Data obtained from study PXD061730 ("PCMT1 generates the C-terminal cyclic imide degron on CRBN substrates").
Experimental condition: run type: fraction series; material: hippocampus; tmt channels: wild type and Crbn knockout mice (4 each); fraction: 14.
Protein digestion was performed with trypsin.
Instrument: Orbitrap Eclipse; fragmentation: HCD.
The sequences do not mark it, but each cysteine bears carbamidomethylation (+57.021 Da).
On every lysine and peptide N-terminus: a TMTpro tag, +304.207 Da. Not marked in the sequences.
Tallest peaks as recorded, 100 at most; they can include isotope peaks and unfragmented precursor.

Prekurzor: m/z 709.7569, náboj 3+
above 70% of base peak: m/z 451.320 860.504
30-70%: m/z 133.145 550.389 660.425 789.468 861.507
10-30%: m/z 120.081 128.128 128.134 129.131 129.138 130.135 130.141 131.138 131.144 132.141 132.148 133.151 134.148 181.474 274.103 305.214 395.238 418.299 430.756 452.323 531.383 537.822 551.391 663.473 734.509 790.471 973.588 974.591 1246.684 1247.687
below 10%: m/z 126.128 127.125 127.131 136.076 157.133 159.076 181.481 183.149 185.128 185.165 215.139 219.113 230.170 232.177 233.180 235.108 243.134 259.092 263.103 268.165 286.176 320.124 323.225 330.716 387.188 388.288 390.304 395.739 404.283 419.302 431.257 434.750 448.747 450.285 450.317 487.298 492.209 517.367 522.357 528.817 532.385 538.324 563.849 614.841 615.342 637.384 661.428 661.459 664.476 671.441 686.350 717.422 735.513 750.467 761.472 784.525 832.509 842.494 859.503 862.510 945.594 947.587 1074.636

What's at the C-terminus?
It is lysine (K).

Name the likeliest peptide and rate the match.
1) ILEEAITGDFALVK, probability 99%

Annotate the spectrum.
ion	m/z
immonium F	120.08
reporter	126.13
reporter	127.13
reporter	127.13
reporter	128.13
reporter	128.13
reporter	129.13
reporter	129.14
reporter	130.14
reporter	130.14
reporter	131.14
reporter	131.14
reporter	132.14
reporter	132.15
reporter	133.15
reporter	133.15
reporter	134.15
int AI-CO	157.13
int TG	159.08
int AI	185.13
int IT	215.14
int FA	219.11
int DF-CO	235.11
int LE	243.13
int EE	259.09
int DF	263.10
int AIT-H2O	268.17
int TGD	274.10
int AIT	286.18
whole tag	305.21
int GDF	320.12
int ITGD	387.19
a1	390.30
b1	418.30
b1 13C	419.30
y1	451.32
y1 13C	452.32
b2	531.38
b2 13C	532.39
y2	550.39
y2 13C	551.39
b3	660.43
b3 13C	661.43
y3	663.47
y3 13C	664.48
y4	734.51
y4 13C	735.51
a4	761.47
b4	789.47
b4 13C	790.47
a5	832.51
b5-H2O	842.49
b5	860.50
b5 13C	861.51
b5 13C2	862.51
a6	945.59
b6	973.59
b6 13C	974.59
b7	1074.64
b9	1246.68
b9 13C	1247.69